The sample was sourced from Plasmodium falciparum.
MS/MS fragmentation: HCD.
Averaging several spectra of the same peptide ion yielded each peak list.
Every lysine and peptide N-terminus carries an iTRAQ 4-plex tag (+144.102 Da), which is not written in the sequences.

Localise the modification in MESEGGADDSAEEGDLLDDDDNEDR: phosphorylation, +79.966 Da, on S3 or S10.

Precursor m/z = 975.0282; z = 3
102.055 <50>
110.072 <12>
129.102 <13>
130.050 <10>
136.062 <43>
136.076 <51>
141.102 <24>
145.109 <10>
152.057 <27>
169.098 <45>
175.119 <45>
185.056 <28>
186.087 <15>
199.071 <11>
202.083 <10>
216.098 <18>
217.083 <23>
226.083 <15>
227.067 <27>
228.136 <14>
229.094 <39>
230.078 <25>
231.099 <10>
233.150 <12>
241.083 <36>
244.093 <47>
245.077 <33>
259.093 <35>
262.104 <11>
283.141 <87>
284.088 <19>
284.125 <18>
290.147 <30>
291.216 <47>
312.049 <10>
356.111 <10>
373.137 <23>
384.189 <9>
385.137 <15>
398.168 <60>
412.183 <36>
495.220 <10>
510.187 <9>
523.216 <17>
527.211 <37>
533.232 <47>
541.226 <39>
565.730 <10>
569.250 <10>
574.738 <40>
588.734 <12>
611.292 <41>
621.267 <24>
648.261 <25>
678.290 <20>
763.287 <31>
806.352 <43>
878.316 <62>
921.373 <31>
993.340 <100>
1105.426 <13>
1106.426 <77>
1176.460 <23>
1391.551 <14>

Site = S10; peptide = MESEGGADDS(+79.97)AEEGDLLDDDDNEDR. Modification at S10 explains b(4)+ at 621.267, b(7)+ at 806.352 and b(8)+ at 921.373; modification at S3 does not.

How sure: 99%
Peak assignments:
* 102.055 = imm(E)
* 145.109 = whole tag
* 175.119 = y(1)+
* 186.087 = internal GGA
* 226.083 = internal EGG-H2O
* 244.093 = internal EGG
* 290.147 = y(2)+
* 373.137 = y(6)-H2O++
* 533.232 = y(4)+
* 621.267 = b(4)+
* 648.261 = y(5)+
* 678.290 = b(5)+
* 763.287 = y(6)+
* 806.352 = b(7)+
* 878.316 = y(7)+
* 921.373 = b(8)+
* 993.340 = y(8)+
* 1105.426 = b(10)-H3PO4+
* 1106.426 = y(9)+
* 1176.460 = b(11)-H3PO4+
* 1391.551 = y(12)+